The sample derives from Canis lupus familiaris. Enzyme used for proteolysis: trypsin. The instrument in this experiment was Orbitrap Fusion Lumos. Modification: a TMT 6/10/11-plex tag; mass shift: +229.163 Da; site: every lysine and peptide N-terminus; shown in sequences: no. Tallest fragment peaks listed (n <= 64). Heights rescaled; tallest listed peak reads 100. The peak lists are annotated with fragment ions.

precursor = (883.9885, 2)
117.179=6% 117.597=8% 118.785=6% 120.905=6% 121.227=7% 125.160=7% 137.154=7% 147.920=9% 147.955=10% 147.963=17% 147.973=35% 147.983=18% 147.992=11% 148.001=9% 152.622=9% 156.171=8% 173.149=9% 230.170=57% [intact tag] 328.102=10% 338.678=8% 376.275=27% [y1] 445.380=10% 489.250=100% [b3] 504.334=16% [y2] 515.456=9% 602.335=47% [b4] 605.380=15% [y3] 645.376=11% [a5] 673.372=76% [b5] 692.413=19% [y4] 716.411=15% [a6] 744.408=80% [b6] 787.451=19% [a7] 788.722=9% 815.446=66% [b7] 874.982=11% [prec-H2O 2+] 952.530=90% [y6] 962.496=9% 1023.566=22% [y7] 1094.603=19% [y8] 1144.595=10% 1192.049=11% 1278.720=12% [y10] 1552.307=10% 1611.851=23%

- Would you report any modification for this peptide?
  No modifications to list.

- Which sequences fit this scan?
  {"GSDLAAAPYSTQK": "99%"}

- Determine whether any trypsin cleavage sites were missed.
  Zero missed sites.

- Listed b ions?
  b3, b4, b5, b6 and b7.

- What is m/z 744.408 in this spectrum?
  That's b6 at m/z 744.408, in other words the first 6 residues (GSDLAA), charge 1+.